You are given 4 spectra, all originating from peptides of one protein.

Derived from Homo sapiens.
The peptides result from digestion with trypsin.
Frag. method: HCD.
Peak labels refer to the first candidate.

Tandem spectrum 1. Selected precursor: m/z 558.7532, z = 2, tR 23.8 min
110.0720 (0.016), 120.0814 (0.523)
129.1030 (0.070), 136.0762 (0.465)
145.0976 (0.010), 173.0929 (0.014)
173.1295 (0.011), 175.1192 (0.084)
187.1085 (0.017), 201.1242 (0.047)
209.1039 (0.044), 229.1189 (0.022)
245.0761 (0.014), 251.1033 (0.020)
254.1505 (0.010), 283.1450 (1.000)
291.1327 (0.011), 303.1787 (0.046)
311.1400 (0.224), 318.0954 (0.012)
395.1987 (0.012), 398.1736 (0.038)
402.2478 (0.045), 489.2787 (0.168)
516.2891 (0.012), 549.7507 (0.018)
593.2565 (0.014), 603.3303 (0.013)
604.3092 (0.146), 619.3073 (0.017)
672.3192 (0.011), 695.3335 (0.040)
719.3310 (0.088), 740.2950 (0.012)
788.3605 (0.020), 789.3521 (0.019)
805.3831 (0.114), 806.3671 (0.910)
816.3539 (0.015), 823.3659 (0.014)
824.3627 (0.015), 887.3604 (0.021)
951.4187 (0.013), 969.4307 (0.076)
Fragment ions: 120.08: imm. F | 136.08: imm. Y | 175.12: y1 | 187.11: int SV | 251.10: int YS | 283.15: a2 | 303.18: y2 | 311.14: b2 | 318.10: int SDN(deam) | 398.17: b3 | 402.25: y3 | 489.28: y4 | 549.75: parent-H2O++ | 604.31: y5 | 719.33: y6 | 788.36: y7-H2O | 806.37: y7 | 951.42: y8-H2O | 969.43: y8
Putative peptide: FYSDN(deam)SVQR
Certainty: confident

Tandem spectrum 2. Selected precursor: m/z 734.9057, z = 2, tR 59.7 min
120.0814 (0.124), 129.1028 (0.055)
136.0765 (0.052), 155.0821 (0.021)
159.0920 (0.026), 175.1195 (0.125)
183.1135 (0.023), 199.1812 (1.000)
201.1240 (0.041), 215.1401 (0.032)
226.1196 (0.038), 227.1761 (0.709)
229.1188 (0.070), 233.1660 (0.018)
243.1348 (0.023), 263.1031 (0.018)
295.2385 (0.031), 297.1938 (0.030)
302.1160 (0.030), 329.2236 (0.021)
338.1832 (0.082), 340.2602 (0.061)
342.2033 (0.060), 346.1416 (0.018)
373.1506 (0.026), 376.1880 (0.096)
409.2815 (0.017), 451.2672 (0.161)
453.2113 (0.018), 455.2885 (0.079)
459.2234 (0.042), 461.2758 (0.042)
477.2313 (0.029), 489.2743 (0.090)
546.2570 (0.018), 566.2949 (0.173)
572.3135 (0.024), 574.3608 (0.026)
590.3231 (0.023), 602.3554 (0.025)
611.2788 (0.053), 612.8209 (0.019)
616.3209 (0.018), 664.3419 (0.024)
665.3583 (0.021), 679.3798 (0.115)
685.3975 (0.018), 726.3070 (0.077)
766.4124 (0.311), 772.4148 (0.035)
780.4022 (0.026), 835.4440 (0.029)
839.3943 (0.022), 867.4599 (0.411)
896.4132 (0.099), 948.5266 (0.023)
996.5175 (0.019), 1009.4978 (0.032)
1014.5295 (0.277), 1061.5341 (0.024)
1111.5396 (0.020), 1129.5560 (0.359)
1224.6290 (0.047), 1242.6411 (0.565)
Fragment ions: 120.08: imm. F | 136.08: imm. Y | 175.12: y1 | 183.11: int SL-H2O | 199.18: a2 | 201.12: int SL | 227.18: b2 | 229.12: int LN(deam) | 263.10: int N(deam)F | 338.18: y2 | 340.26: b3 | 342.20: int ILN(deam) | 376.19: int LN(deam)F | 451.27: y3 | 455.29: b4 | 489.27: int ILN(deam)F | 566.29: y4 | 574.36: a5 | 602.36: b5 | 612.82: y10-H2O++ | 679.38: y5 | 685.40: b6-H2O | 766.41: y6 | 867.46: y7 | 996.52: y8-H2O | 1014.53: y8 | 1111.54: y9-H2O | 1129.56: y9 | 1224.63: y10-H2O | 1242.64: y10
Putative peptide: IILN(deam)FTSLDLYR
Certainty: confident

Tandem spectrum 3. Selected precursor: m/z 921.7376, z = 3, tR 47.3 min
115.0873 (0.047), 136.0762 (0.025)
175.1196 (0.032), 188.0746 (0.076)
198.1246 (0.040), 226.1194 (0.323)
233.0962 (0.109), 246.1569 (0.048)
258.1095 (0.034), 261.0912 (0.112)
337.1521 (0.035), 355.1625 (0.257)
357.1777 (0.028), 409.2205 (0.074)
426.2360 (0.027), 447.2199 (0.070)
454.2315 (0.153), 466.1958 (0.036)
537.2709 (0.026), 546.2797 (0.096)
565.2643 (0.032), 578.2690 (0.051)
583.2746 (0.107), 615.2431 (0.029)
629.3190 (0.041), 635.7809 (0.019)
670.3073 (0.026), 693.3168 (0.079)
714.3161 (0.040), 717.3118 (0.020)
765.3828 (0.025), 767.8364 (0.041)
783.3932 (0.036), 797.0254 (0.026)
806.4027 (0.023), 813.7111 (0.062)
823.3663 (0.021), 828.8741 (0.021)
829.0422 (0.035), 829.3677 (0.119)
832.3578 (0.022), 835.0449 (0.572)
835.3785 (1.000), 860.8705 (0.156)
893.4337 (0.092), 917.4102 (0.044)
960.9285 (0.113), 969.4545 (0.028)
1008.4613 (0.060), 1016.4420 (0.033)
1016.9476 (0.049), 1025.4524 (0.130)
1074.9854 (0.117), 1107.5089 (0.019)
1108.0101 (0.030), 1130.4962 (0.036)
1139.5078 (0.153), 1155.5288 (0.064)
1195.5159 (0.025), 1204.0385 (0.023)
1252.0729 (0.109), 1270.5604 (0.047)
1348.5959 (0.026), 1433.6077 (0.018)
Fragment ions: 136.08: imm. Y | 175.12: y1 | 233.10: a2 | 246.16: y2 | 261.09: b2 | 337.15: int EPQ-H2O | 355.16: int EPQ | 357.18: int QEV | 409.22: y3 | 447.22: y7++ | 454.23: int PQEV | 546.28: y4 | 578.27: y9++ | 583.27: int PQEVE | 615.24: b5 | 629.32: y5-CH4SO | 635.78: y10++ | 670.31: int PQEVES | 693.32: y5 | 714.32: b6 | 717.31: y11++ | 767.84: y12++ | 806.40: y6 | 828.87: y14-CH4SO++ | 832.36: y13++ | 835.04: y21+++ | 835.38: y21+++ isotope | 860.87: y14++ | 893.43: y7 | 917.41: y15++ | 960.93: y16++ | 1008.46: y8 | 1016.44: y17-H2O++ | 1016.95: y17-H2O++ isotope | 1025.45: y17++ | 1074.99: y18++ | 1107.51: y19-CH4SO++ | 1108.01: y19-CH4SO++ isotope | 1130.50: y19-H2O++ | 1139.51: y19++ | 1155.53: y9 | 1252.07: y21++ | 1270.56: y10 | 1433.61: y11
Putative peptide: MEPQEVESLGETYDFDSIM(ox)HYAR
Certainty: confident

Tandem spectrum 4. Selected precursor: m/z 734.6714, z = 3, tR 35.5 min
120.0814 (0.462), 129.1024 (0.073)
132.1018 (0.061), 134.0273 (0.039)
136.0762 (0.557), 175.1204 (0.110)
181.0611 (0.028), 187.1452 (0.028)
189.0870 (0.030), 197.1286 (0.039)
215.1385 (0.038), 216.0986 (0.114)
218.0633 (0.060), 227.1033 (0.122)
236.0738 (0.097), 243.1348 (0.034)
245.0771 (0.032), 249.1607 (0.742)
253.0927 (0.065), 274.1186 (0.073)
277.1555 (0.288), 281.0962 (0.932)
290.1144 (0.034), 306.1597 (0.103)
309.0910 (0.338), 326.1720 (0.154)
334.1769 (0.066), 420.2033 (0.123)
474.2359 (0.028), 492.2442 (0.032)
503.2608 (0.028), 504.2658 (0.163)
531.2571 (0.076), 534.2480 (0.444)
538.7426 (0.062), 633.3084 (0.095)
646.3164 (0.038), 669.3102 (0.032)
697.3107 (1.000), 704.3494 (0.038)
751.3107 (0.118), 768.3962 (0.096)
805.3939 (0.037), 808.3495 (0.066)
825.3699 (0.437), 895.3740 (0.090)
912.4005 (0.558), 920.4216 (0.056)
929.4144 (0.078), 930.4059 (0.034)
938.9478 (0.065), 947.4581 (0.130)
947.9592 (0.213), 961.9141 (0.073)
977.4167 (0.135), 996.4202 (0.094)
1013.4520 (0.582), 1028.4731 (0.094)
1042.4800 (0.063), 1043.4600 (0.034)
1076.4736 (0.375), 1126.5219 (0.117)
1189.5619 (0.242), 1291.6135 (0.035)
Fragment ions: 120.08: imm. F | 136.08: imm. Y | 175.12: y1 | 187.15: int IT-CO | 189.09: int TS | 197.13: int IT-H2O | 215.14: int IT | 216.10: int SQ | 227.10: int PE | 306.16: y2 | 326.17: int PEV | 420.20: y3 | 534.25: y4 | 538.74: b9++ | 669.31: y11-NH3++ | 697.31: y5 | 751.31: b6 | 808.35: y6-NH3 | 825.37: y6 | 895.37: y7-NH3 | 912.40: y7 | 977.42: b8 | 996.42: y8-NH3 | 1013.45: y8 | 1076.47: b9 | 1189.56: b10
Putative peptide: (ac)-FC(cam)GSEKPEVITSQYNNMR
Certainty: confident

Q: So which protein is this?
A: Bone morphogenetic protein 1 (BMP1, P13497).

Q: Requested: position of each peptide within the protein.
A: MEPQEVESLGETYDFDSIMHYAR (252-274), IILNFTSLDLYR (360-371), FCGSEKPEVITSQYNNMR (665-682), FYSDNSVQR (841-849).

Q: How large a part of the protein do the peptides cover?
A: They cover 62 of 986 residues (6%).